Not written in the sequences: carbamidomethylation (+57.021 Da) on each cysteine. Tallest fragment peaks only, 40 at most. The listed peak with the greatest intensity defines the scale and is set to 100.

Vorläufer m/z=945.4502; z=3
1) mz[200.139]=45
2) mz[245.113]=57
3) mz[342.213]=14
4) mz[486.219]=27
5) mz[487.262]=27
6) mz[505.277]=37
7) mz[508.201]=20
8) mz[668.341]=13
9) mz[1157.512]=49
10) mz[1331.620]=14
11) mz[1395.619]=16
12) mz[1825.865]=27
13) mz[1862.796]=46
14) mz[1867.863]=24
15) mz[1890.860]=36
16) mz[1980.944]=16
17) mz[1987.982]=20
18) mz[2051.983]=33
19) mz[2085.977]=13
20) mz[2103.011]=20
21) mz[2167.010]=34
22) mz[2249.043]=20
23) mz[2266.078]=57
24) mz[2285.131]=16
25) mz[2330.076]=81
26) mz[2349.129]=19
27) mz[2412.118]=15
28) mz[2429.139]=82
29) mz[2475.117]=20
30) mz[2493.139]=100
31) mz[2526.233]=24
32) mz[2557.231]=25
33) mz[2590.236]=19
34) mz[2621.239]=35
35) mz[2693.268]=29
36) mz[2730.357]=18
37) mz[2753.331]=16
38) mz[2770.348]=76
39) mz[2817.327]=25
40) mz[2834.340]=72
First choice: AAAKYYDAIACLKNLQM[Oxidation]KEQPGSPE with a sodium ion in place of a proton (+21.982 Da); the site is not settled
Certainty: 40%
Competing matches: something else (confidence 60%)
Fragment ions: 2493.139 [y21], 2429.139 [b21-NH3], 2330.076 [y20], 2834.340 [precursor], 2266.078 [y20-CH4SO], 245.113 [y2], 200.139 [internal AK], 505.277 [b5], 2621.239 [y22], 2167.010 [y19], 2051.983 [y18], 486.219 [y5], 487.262 [b5-H2O], 2557.231 [y22-CH4SO], 2526.233 [b23-CH4SO], 1867.863 [y16], 2475.117 [y21-H2O], 2103.011 [y19-CH4SO], 1987.982 [y18-CH4SO], 2590.236 [b23], 2349.129 [b20], 2285.131 [b20-CH4SO], 1395.619 [y12], 1980.944 [y17], 1331.620 [y12-CH4SO], 342.213 [b4], 668.341 [b6]

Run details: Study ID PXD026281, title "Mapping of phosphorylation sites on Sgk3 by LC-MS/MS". Source organism: Homo sapiens. The study maps phosphorylation sites on recombinant human Sgk3 kinase purified from two expression hosts, insect Sf9 cells and human HEK 293T cells, to check stimulation loop, turn motif and hydrophobic motif phosphorylation. Each purified protein was digested with GluC and analysed by LC-MS/MS. Sample details: strain: HEK 293T cells (expression host); material: purified recombinant Sgk3 protein; extract: GluC digest. For digestion, Glu-C was used. For these measurements the instrument was Q Exactive. Note that fragments of known charge are reported as if singly charged.